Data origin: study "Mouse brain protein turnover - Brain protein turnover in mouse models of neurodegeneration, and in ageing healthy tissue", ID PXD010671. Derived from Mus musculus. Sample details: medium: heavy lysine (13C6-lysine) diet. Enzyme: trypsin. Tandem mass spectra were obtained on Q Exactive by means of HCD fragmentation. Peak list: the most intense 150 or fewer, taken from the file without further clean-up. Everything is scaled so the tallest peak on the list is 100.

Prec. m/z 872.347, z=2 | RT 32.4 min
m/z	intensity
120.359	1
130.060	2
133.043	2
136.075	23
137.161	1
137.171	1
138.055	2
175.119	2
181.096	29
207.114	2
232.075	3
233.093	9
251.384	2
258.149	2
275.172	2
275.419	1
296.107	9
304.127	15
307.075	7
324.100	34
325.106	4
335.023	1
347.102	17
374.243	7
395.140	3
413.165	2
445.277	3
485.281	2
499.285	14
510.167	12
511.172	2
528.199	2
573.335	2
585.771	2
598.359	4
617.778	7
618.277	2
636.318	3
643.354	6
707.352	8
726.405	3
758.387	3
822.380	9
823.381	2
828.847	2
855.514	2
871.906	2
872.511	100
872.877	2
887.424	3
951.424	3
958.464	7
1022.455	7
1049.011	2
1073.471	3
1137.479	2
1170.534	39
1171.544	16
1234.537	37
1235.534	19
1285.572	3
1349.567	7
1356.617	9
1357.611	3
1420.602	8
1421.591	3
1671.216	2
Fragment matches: y1 175.119; y5 636.318; y6 707.352; y7 822.380; y8 951.424; y9 1022.455; y10 1137.479; y11 1234.537; y11++ 617.778; y12 1349.567; y13 1420.602; b2 324.100; b3 395.140; b4 510.167; y4-CH4SO 485.281; y6-CH4SO 643.354; y8-CH4SO 887.424; y9-CH4SO 958.464; y11-CH4SO 1170.534; y11-CH4SO++ 585.771; y12-CH4SO 1285.572; a2 296.107; internal C(cam)A 232.075; internal C(cam)AD 347.102; internal PDAE 413.165; internal PDAED 528.199; immonium C(cam) 133.043; immonium Y 136.075; b2 iso1 325.106; b4 iso1 511.172; y11++ iso1 618.277; y7 iso1 823.381; y11-CH4SO iso1 1171.544; y11 iso1 1235.534
Top hit: YC(cam)ADPDAEDASNIM(ox)R - 99%
Mods: carbamidomethylation on C2 and oxidation on M14
Share of listed intensity explained: 56%
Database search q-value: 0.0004
Protein match: Calcium-activated potassium channel subunit alpha-1 (Kcnma1, Q08460)
Protein positions: 494-508